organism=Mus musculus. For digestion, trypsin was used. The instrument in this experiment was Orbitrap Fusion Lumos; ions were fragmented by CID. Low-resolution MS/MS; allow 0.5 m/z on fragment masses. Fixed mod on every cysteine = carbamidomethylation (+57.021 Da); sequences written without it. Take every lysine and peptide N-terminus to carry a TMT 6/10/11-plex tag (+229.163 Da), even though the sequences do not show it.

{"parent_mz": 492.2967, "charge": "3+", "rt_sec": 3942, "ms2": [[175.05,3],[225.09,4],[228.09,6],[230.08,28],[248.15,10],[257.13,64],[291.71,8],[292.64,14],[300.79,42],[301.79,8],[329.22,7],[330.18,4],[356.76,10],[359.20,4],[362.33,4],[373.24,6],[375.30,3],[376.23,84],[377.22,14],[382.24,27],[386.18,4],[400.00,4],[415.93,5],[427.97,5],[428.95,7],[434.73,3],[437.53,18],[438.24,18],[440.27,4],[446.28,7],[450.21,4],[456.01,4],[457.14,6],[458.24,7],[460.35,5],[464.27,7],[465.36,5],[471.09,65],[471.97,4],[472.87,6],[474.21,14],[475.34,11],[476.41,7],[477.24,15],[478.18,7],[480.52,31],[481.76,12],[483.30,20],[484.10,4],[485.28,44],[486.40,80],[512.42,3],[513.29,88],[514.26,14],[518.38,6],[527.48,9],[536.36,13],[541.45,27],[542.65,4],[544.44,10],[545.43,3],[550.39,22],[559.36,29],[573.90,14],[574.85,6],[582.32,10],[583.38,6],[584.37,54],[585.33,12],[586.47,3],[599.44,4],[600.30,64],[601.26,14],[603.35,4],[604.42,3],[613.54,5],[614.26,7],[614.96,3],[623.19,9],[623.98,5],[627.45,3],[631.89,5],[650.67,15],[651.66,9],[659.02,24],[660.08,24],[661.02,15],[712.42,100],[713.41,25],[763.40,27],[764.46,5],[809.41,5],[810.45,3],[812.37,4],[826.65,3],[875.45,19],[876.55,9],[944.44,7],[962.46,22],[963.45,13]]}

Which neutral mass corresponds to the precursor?
1473.868 Da, the result of (m/z minus 1.00728) times 3.

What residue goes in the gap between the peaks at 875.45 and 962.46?
The difference is 87.01, which corresponds to serine (S), residue mass 87.03.

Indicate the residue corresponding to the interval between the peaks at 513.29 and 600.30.
gap=87.01; residue=serine (S); residue mass=87.03

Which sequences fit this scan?
VGVVQYSHK
Est. probability: 99%
Runners-up: n/a

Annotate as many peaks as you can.
712.42 -> b_5, 513.29 -> y_2, 376.23 -> y_1, 486.40 -> precursor-H2O+++, 600.30 -> y_3, 257.13 -> y_2++, 584.37 -> b_4, 485.28 -> b_3, 300.79 -> y_3++, 763.40 -> y_4, 382.24 -> y_4++, 541.45 -> b_8-H2O++, 713.41 -> b_5 iso1, 962.46 -> b_7, 550.39 -> b_8++, 875.45 -> b_6, 438.24 -> b_6++, 377.22 -> y_1 iso1, 514.26 -> y_2 iso1, 601.26 -> y_3 iso1, 573.90 -> y_8++, 292.64 -> b_4++, 963.45 -> b_7 iso1, 585.33 -> b_4 iso1, 356.76 -> b_5++, 582.32 -> y_3-H2O, 876.55 -> b_6 iso1, 329.22 -> b_1, 446.28 -> y_5++, 764.46 -> y_4 iso1, 386.18 -> b_2, 359.20 -> y_1-NH3

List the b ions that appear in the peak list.
b1, b2, b3, b4, b5, b6, b7 and b8.

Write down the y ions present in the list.
y1, y2, y3, y4, y5 and y8.